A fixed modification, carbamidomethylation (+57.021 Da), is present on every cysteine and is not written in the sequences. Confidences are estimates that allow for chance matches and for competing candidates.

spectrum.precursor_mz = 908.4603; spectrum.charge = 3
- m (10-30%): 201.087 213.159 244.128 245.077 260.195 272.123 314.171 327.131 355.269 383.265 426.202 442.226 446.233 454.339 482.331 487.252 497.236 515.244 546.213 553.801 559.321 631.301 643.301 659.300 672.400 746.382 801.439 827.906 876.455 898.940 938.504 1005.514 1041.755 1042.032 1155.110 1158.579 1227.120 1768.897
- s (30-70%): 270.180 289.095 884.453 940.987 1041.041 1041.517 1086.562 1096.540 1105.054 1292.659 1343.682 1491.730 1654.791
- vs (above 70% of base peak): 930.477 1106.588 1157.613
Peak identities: [(1106.588, "y10"), (1292.659, "y12"), (884.453, "y16(2+)"), (1041.041, "y19(2+)"), (1654.791, "y15"), (1096.540, "y20-NH3(2+)"), (940.987, "y17(2+)"), (1105.054, "y20(2+)"), (1491.730, "y14"), (827.906, "y15(2+)"), (1005.514, "y18(2+)"), (446.233, "y4"), (497.236, "b6-H2O"), (746.382, "y14(2+)"), (515.244, "b6"), (559.321, "y5"), (272.123, "b3"), (672.400, "y6"), (244.128, "a3"), (801.439, "y7"), (487.252, "a6"), (553.801, "y10(2+)"), (643.301, "b7"), (201.087, "internal AE"), (314.171, "internal AEI"), (442.226, "internal QAEI"), (938.504, "y8")]
Interpretation: AAESGVQAEIIYAQGEPAHEILNNAK
ID confidence: high, 99%
Modifications: none | Calculated monoisotopic mass: 2722.3562 Da | Precursor error: +1.0 ppm | Explained intensity: 51% | Bonds covered: 15 of 25 | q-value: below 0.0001 | Protein's organism: Bacillus atrophaeus | Observed mass: 2722.359 Da

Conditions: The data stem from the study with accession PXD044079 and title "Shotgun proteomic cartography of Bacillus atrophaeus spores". Organism(s): Bacillus atrophaeus ATCC 9372. Experimental condition: strain: ATCC 9372; material: spores; extract: SDS-PAGE single band, trypsin digest. enzyme=trypsin. Analysis was carried out on Q Exactive HF.